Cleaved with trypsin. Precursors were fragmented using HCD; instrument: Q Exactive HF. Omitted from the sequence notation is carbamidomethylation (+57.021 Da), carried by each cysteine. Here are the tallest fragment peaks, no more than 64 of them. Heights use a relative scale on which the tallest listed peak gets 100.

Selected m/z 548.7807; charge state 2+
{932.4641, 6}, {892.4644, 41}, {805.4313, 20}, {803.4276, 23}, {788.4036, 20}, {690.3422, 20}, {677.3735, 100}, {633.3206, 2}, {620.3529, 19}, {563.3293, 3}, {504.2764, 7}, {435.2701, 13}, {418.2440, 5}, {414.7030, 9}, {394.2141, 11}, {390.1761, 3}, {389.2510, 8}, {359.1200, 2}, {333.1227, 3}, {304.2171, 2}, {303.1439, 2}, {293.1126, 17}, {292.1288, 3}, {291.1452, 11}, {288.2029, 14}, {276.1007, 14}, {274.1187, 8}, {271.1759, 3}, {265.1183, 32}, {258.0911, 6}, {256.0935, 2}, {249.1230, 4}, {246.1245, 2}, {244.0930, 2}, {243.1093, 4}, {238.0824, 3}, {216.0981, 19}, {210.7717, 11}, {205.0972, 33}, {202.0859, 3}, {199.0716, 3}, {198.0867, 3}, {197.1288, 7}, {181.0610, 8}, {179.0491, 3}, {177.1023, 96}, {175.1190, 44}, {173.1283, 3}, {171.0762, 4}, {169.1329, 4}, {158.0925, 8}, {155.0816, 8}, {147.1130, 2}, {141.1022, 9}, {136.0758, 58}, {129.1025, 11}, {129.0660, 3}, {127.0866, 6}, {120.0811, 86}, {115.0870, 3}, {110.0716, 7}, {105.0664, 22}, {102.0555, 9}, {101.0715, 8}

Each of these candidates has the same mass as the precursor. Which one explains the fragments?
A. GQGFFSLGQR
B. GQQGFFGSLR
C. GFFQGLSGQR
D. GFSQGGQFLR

Answer: D

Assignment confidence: near certain
Marked peaks:
677.3735 y6
177.1023 a2
120.0811 imm. F
175.1190 y1
892.4644 y8
205.0972 b2
805.4313 y7
788.4036 y7-NH3
620.3529 y5
216.0981 int SQ
288.2029 y2
435.2701 y3
158.0925 y1-NH3
101.0715 imm. Q
274.1187 b3-H2O
418.2440 y3-NH3
243.1093 int QGG
292.1288 b3
198.0867 int SQ-H2O
390.1761 int GGQF
271.1759 y2-NH3
563.3293 y4